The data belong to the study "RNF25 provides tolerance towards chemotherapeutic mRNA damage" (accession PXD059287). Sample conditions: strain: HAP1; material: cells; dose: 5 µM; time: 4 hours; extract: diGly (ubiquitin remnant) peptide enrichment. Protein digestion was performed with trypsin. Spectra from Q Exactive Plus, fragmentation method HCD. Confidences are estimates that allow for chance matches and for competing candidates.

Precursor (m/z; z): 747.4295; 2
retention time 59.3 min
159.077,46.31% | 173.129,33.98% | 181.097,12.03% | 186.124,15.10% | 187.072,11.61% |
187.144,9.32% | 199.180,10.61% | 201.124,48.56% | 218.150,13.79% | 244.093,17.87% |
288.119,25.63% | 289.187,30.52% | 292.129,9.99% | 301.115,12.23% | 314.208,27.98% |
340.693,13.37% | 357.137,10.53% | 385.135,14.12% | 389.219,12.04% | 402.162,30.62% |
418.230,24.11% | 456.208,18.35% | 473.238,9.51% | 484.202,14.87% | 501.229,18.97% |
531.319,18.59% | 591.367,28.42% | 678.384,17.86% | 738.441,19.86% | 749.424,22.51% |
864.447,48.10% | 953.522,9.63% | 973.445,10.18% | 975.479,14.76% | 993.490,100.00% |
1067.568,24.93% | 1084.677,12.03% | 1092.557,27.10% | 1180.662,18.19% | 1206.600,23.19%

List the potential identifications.
1) SLIINTNPVEVYK[Label:2H(4)] | 99%

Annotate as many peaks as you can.
201.124 (b2); 173.129 (a2); 314.208 (b3); 1067.568 (y9); 418.230 (y7-NH3(2+)); 738.441 (y6); 1180.662 (b11); 953.522 (y8)

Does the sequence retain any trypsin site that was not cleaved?
None present.

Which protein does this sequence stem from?
Ras GTPase-activating-like protein IQGAP2 (IQGAP2, Q13576), residues 997 to 1009.

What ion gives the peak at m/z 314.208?
Assignment for m/z 314.208: b3, i.e. the first 3 residues (SLI), charge 1+.

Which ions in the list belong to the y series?
y6, y8 and y9.